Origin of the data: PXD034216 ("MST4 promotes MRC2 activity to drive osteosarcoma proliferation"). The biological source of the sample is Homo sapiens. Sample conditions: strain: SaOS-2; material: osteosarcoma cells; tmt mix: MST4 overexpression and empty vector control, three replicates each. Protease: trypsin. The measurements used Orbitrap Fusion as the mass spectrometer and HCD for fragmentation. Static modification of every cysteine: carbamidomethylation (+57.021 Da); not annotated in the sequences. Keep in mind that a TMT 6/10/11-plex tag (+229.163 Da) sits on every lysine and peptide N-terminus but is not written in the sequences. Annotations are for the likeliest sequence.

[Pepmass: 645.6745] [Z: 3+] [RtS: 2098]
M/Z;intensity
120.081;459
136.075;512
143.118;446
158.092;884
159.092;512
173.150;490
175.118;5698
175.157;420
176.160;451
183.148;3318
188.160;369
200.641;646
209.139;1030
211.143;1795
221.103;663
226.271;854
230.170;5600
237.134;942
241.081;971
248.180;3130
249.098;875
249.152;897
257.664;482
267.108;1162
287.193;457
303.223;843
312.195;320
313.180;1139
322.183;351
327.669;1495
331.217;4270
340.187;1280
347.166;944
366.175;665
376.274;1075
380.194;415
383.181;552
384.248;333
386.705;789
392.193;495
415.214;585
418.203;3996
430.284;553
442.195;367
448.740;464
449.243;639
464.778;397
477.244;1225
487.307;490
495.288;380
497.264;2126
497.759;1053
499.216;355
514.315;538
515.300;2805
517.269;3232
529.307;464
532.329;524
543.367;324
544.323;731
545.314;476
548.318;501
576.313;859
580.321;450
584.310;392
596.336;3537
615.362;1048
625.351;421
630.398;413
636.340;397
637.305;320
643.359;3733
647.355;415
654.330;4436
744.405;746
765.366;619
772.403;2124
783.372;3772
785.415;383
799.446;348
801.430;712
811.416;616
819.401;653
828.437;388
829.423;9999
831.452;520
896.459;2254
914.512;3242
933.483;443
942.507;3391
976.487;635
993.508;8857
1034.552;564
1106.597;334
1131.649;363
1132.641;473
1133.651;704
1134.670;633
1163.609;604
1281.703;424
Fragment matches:
175.118  y1
347.166  y3
418.203  y4
517.269  y5
654.330  y6
327.669  y6²⁺
783.372  y7
392.193  y7²⁺
896.459  y8
993.508  y9
1106.597  y10
1163.609  y11
331.217  b1
515.300  b3
643.359  b4
772.403  b5
829.423  b6
942.507  b7
158.092  y1-NH3
637.305  y6-NH3
765.366  y7-H2O
383.181  y7-H2O²⁺
976.487  y9-NH3
625.351  b4-H2O
811.416  b6-H2O
303.223  a1
487.307  a3
615.362  a4
744.405  a5
801.430  a6
914.512  a7
183.148  int(LP-CO)
209.139  int(HV-CO)
211.143  int(LP)
237.134  int(HV)
249.098  int(EH-H2O)
267.108  int(EH)
340.187  int(PLE)
366.175  int(EHV)
380.194  int(LEH)
442.195  int(PSQE)
477.244  int(PLEH)
499.216  int(PSQEG)
576.313  int(PLEHV)
230.170  whole tag
Rank 1: TPSQEGLPLEHVAGDR
Estimated confidence: secure
Other possibilities: none
Elemental formula: C80[13C]4H136N23[15N]O28; Calculated monoisotopic mass: 1934.0060 Da; Matched intensity: 72%; Cleavages seen: 13 of 15; From protein: tRNA (uracil-5-)-methyltransferase homolog A (TRMT2A, Q8IZ69); Order taken from the database: P2-S3, G14-D15